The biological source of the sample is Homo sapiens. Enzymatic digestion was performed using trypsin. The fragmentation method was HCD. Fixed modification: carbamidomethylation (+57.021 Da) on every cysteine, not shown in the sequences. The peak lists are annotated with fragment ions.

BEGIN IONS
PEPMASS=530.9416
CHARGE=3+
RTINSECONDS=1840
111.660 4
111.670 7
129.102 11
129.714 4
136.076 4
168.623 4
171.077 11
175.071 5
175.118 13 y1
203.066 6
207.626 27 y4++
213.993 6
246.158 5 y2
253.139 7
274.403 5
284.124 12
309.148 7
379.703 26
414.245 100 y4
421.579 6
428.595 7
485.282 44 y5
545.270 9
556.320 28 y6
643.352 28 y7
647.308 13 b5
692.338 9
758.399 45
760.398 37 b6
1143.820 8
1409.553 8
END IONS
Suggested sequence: KLM(+15.99)EEISTSAAPAAR - 0.99
Mods: oxidation on M3
Molecular formula: C66H115N19O24S
Calculated monoisotopic mass: 1589.8083 Da
Bond coverage: 8 of 14
Protein: E1A-binding protein p400 (EP400, Q96L91)
Location: 1438-1452
Protein's organism: Homo sapiens